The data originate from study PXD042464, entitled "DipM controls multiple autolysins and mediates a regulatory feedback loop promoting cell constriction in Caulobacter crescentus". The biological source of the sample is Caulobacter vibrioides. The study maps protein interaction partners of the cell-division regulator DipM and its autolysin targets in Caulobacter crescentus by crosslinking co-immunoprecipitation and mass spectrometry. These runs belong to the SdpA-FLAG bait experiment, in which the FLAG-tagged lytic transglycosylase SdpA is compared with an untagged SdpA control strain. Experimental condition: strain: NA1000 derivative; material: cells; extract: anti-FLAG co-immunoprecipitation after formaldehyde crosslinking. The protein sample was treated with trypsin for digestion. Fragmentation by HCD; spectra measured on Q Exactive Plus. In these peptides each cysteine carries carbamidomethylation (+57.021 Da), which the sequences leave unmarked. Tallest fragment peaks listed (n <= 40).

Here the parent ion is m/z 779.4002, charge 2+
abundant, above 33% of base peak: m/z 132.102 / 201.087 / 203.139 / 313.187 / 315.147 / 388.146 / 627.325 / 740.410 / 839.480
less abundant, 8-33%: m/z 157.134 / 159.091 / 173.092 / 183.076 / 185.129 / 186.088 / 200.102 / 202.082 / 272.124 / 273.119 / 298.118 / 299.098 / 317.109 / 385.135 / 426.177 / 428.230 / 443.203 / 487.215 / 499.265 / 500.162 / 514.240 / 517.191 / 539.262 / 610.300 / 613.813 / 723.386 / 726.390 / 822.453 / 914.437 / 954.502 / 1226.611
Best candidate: IAQWQLVDSNAEAL - very high, 99%
Modified residues: none | Monoisotopic mass: 1556.7835 Da | Precursor mass error: +1.5 ppm | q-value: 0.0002 | Protein: Soluble lytic murein transglycosylase SdpA (sdpA, A0A0H3C7P1) | Taxon: Caulobacter vibrioides | Order taken from the database: I1-A2, S9-A11
Explained peaks: {"y1 +L": 132.102, "y2 +A": 203.139, "b2 +IA": 185.129, "b3 +Q": 313.187, "b4 +W": 499.265, "b5 +Q": 627.325, "b6 +L": 740.410, "b7 +V": 839.480, "b8 +D": 954.502, "b11 +SNA": 1226.611, "b5-NH3": 610.300, "b6-NH3": 723.386, "b7-NH3": 822.453, "a2": 157.134, "int(AE-CO)": 173.092, "int(AE-H2O)": 183.076, "int(NA)": 186.088, "int(AQ)": 200.102, "int(AE)": 201.087, "int(SN)": 202.082, "int(AEA)": 272.124, "int(SNA)": 273.119, "int(DSN-H2O)": 299.098, "int(QW)": 315.147, "int(DSN)": 317.109, "int(DSNA)": 388.146, "int(WQL)": 428.230, "int(QWQ)": 443.203, "int(AQWQ)": 514.240, "immonium W": 159.091}